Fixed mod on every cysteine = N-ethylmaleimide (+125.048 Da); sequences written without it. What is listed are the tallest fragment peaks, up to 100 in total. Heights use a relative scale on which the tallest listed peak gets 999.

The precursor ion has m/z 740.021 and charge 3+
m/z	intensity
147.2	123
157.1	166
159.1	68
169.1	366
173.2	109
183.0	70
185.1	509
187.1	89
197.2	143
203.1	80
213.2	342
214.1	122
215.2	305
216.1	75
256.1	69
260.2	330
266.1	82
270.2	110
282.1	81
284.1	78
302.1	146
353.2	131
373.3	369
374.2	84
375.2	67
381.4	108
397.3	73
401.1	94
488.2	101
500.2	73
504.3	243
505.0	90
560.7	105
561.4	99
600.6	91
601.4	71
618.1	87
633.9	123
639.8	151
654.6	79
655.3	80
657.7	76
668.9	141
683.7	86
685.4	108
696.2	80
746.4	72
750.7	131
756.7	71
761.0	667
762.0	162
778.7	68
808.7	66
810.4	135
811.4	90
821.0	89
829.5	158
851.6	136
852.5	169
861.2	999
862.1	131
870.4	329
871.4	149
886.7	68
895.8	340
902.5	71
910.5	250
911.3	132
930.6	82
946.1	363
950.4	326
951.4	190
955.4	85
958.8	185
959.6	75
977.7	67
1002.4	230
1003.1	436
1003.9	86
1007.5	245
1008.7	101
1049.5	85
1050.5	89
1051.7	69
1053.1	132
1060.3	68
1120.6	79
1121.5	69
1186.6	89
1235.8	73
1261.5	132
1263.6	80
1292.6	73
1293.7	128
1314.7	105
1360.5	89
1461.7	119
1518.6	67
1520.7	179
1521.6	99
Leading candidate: VDSPVTVCGDIHGQFYDLK [99%]
Share of listed intensity explained: 37%; Bonds covered: 15 of 18; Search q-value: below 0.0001; Protein: Serine/threonine-protein phosphatase 4 catalytic subunit (PPP4C, P60510)
Explained peaks: y1 = 147.2 | y2 = 260.2 | y5 = 685.4 | y7 = 870.4 | y8 = 1007.5 | y8^2+ = 504.3 | y9 = 1120.6 | y9^2+ = 560.7 | y10 = 1235.8 | y11 = 1292.6 | y12 = 1520.7 | y12^2+ = 761.0 | y13^2+ = 810.4 | y14^2+ = 861.2 | y15^2+ = 910.5 | y16^3+ = 639.8 | y17^2+ = 1002.4 | y17^3+ = 668.9 | y18^2+ = 1060.3 | b2 = 215.2 | b3 = 302.1 | b3-18 = 284.1 | a2 = 187.1 | y7 iso1 = 871.4 | y8 iso1 = 1008.7 | y9 iso1 = 1121.5 | y12 iso1 = 1521.6

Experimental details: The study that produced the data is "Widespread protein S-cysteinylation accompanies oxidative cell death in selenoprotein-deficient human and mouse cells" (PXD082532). Species listed for the study: Homo sapiens and Mus musculus. The study asks whether disrupting selenocysteine metabolism upstream of GPX4 drives oxidative cell death, measuring protein S-cysteinylation. PSTK-knockout human HT-1080 cells and Txnrd1-knockout mouse Pfa1 cells were treated with or without buthionine sulfoximine to deplete glutathione, in the presence of liproxstatin-1, and cysteinylated, NEM-capped and unmodified cysteines were quantified in the same run. In situ TCA precipitation, lysis with NEM thiol blocking, acetone re-precipitation, in-gel trypsin digestion; C18 nanoLC 130-min gradient, Orbitrap Fusion Lumos with FAIMS (-40/-55/-70 V), DDA with HCD and ion-trap MS2. The sample: extract: in-gel tryptic digest. Protein digestion was performed with trypsin. Instrument = Orbitrap Fusion Lumos; fragmentation = HCD. Fragment masses are of low resolution, good to about 0.5 m/z.